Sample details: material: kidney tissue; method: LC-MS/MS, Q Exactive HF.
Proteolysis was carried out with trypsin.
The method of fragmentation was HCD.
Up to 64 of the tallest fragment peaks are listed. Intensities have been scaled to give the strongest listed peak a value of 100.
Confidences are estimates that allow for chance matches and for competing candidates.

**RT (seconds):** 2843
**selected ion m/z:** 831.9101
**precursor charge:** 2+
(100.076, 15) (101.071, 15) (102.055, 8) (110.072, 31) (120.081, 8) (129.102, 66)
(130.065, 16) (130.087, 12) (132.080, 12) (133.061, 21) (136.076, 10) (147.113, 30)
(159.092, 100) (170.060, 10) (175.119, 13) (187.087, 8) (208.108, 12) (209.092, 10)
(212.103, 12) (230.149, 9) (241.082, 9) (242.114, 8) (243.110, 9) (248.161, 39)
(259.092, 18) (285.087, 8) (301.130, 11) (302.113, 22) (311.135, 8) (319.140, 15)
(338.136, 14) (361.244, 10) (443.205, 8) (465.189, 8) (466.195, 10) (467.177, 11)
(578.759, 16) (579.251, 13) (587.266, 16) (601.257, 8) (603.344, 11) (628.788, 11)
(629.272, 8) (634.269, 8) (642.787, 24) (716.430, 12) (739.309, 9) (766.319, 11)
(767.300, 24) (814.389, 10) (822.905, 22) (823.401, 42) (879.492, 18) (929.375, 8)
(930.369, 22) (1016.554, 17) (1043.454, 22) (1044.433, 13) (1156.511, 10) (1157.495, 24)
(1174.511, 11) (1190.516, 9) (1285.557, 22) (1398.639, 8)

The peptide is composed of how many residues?
13 residues in total.

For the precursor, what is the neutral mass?
1661.806 Da, the result of (m/z minus 1.00728) times 2.

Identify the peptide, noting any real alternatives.
QPEEYHYLNQITK - 99%

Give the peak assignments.
y1+ = 147.113; y2+ = 248.161; y3+ = 361.244; y5+ = 603.344; y6+ = 716.430; y7+ = 879.492; y8+ = 1016.554; b9+ = 1174.511; y1-H2O+ = 129.102; y1-NH3+ = 130.087; y2-H2O+ = 230.149; b2-H2O+ = 208.108; b2-NH3+ = 209.092; b3-NH3+ = 338.136; b4-H2O+ = 466.195; b4-NH3+ = 467.177; b6-H2O+ = 766.319; b6-NH3+ = 767.300; b7-H2O+ = 929.375; b7-NH3+ = 930.369; b7-H2O++ = 465.189; b8-NH3+ = 1043.454; b9-H2O+ = 1156.511; b9-NH3+ = 1157.495; b9-H2O++ = 578.759; b9-NH3++ = 579.251; b10-NH3+ = 1285.557; b10-H2O++ = 642.787; b11-NH3+ = 1398.639; a1+ = 101.071; parent-H2O++ = 822.905; parent-NH3++ = 823.401; EE-H2O internal = 241.082; NQ internal = 243.110; EE internal = 259.092; YH internal = 301.130; E immonium = 102.055; H immonium = 110.072; Y immonium = 136.076

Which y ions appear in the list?
y1, y2, y3, y5, y6, y7 and y8.